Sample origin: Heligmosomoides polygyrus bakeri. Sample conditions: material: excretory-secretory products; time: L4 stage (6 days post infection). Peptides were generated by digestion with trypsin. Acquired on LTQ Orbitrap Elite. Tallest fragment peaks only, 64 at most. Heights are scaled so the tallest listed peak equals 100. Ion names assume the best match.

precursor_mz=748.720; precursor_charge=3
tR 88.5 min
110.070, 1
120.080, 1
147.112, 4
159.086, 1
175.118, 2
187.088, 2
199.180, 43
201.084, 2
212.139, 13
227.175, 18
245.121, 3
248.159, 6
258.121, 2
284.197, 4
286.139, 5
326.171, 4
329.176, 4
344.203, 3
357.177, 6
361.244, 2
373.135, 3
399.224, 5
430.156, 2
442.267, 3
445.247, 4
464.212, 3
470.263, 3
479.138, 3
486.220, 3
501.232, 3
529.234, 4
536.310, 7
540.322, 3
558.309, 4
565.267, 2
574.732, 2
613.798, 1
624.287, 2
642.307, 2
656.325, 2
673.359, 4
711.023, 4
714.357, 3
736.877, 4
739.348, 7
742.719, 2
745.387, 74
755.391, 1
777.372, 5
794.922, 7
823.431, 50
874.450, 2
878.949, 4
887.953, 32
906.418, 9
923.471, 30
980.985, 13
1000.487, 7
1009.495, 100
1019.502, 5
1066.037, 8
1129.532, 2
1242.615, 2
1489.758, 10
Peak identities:
* 147.112 = y1
* 248.159 = y2
* 361.244 = y3
* 874.450 = y8
* 1489.758 = y13
* 745.387 = y13(2+)
* 794.922 = y14(2+)
* 823.431 = y15(2+)
* 887.953 = y16(2+)
* 980.985 = y18(2+)
* 1009.495 = y19(2+)
* 1066.037 = y20(2+)
* 711.023 = y20(3+)
* 227.175 = b2
* 284.197 = b3
* 399.224 = b4
* 470.263 = b5
* 656.325 = b7
* 755.391 = b8
* 736.877 = y13-NH3(2+)
* 878.949 = y16-H2O(2+)
* 1000.487 = y19-H2O(2+)
* 199.180 = a2
* 442.267 = a5
* 742.719 = precursor-H2O(3+)
* 286.139 = internal-LGD
* 357.177 = internal-LGDA
* 373.135 = internal-GDAE
Possible identities: {"LLGDAEGVPAQYRPSAEELTK": "98%"}
Chemical formula: C98H158N26O34; Explained intensity: 74%; Bond coverage: 12 of 20; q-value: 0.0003; Taxon: Heligmosomoides polygyrus; Measured neutral mass: 2243.138 Da; Residues whose order the peaks leave open: P9-R13, P14-E18